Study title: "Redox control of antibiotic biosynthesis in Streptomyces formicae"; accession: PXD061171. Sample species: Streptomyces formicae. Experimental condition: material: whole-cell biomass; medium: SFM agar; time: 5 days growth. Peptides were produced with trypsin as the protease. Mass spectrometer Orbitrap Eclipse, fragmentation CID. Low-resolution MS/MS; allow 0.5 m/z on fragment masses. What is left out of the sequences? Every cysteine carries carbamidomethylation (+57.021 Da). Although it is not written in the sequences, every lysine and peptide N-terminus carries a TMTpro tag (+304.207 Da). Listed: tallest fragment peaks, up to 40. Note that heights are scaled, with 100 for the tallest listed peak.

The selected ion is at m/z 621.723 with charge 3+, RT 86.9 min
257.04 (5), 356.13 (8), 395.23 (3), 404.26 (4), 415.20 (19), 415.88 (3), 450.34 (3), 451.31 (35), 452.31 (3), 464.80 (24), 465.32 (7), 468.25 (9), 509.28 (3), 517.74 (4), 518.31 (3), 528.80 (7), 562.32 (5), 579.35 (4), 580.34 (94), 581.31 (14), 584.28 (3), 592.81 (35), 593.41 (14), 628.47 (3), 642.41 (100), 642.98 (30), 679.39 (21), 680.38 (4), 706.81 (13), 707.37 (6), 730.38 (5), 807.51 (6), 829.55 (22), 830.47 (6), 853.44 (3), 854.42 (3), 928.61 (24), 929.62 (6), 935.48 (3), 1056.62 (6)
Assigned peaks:
ion	m/z
y1 +K	451.31
y2 +E	580.34
y3 +V	679.39
y4 +Q	807.51
y4^2+	404.26
y5 +Q	935.48
y5^2+	468.25
y6^2+ +V	517.74
b4	730.38
b5 +V	829.55
b5^2+	415.20
b6 +V	928.61
b6^2+	464.80
b7 +Q	1056.62
b7^2+	528.80
b8^2+ +Q	592.81
b9^2+ +V	642.41
b10^2+ +E	706.81
y2-18	562.32
y1 M+1	452.31
y2 M+1	581.31
y3 M+1	680.38
b5 M+1	830.47
b6 M+1	929.62
Best candidate: IAQLVVQQVEK, probability 99%
Mods: only the fixed ones
Formula: C72[13C]14H149N17[15N]4O23
Theoretical neutral mass: 1862.1486 Da
Matched intensity: 82%
Cleavages seen: 7 of 10
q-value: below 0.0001
From protein: Deoxyuridine 5'-triphosphate nucleotidohydrolase (dut, A0A291QHV0)
Taxon: Streptomyces formicae
Neutral mass: 1862.147 Da